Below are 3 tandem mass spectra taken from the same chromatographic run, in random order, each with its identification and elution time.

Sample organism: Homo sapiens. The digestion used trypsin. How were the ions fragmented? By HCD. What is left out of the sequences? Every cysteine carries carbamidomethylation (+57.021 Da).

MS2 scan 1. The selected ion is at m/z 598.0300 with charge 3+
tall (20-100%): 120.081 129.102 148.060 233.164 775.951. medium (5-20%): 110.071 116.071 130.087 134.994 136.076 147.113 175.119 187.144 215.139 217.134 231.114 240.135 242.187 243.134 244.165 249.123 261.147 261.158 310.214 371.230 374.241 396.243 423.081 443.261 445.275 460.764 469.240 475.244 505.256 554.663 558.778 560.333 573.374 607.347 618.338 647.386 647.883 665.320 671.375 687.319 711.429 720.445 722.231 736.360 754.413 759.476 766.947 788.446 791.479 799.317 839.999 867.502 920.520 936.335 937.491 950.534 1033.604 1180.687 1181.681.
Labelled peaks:
| m/z | ion |
|---|---|
| 147.113 | y1+ |
| 261.158 | y3+ |
| 374.241 | y4+ |
| 445.275 | y5+ |
| 573.374 | y6+ |
| 720.445 | y7+ |
| 791.479 | y8+ |
| 396.243 | y8++ |
| 920.520 | y9+ |
| 460.764 | y9++ |
| 1033.604 | y10+ |
| 1180.687 | y11+ |
| 647.386 | y12++ |
| 711.429 | y13++ |
| 775.951 | y14++ |
| 839.999 | y15++ |
| 560.333 | y15+++ |
| 242.187 | b2+ |
| 371.230 | b3+ |
| 759.476 | b6+ |
| 129.102 | y1-H2O+ |
| 130.087 | y1-NH3+ |
| 766.947 | y14-H2O++ |
| 120.081 | imm F |
| 647.883 | y12++ isotope |
| 1181.681 | y11+ isotope |
ID: IKEKLFLEAFKALGGK - confident
RT (min): 50.3

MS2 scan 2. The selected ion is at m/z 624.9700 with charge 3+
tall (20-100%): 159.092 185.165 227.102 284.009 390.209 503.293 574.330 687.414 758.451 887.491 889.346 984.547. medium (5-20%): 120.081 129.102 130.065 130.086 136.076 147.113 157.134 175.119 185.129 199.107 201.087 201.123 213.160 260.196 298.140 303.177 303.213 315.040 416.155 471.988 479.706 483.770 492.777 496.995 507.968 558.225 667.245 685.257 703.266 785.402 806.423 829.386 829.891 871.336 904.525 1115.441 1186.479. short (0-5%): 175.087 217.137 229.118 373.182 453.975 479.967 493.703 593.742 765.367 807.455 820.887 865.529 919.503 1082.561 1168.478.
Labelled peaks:
| m/z | ion |
|---|---|
| 175.119 | y1+ |
| 303.177 | y2+ |
| 390.209 | y3+ |
| 503.293 | y4+ |
| 574.330 | y5+ |
| 687.414 | y6+ |
| 758.451 | y7+ |
| 887.491 | y8+ |
| 984.547 | y9+ |
| 492.777 | y9++ |
| 703.266 | b7+ |
| 889.346 | b8+ |
| 1115.441 | b10+ |
| 1186.479 | b11+ |
| 373.182 | y3-NH3+ |
| 483.770 | y9-H2O++ |
| 685.257 | b7-H2O+ |
| 871.336 | b8-H2O+ |
| 1168.478 | b11-H2O+ |
| 157.134 | int(AL-CO) |
| 185.129 | int(AL) |
| 199.107 | int(PE-CO) |
| 201.087 | int(EA) |
| 201.123 | int(IS) |
| 227.102 | int(PE) |
| 298.140 | int(PEA) |
| 416.155 | int(WGGD) |
| 159.092 | imm W |
ID: Q(deam)GTWGGDWPEALAISQR - confident
RT (min): 54.7

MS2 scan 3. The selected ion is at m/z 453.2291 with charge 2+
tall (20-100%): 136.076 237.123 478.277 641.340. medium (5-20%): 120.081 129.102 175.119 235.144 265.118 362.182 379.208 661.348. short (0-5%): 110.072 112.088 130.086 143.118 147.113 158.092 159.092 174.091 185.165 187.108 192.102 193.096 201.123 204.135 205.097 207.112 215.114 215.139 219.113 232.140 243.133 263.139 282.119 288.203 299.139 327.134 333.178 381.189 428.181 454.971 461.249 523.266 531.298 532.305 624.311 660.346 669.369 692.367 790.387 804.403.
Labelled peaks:
| m/z | ion |
|---|---|
| 175.119 | y1+ |
| 232.140 | y2+ |
| 379.208 | y3+ |
| 478.277 | y4+ |
| 641.340 | y5+ |
| 804.403 | y6+ |
| 265.118 | b2+ |
| 428.181 | b3+ |
| 158.092 | y1-NH3+ |
| 215.114 | y2-NH3+ |
| 362.182 | y3-NH3+ |
| 461.249 | y4-NH3+ |
| 624.311 | y5-NH3+ |
| 237.123 | a2+ |
| 205.097 | int(FG) |
| 235.144 | int(YV-CO) |
| 263.139 | int(YV) |
| 299.139 | int(YY-CO) |
| 327.134 | int(YY) |
| 112.088 | imm R-NH3 |
| 120.081 | imm F |
| 136.076 | imm Y |
ID: TYYVFGR - confident
RT (min): 41.8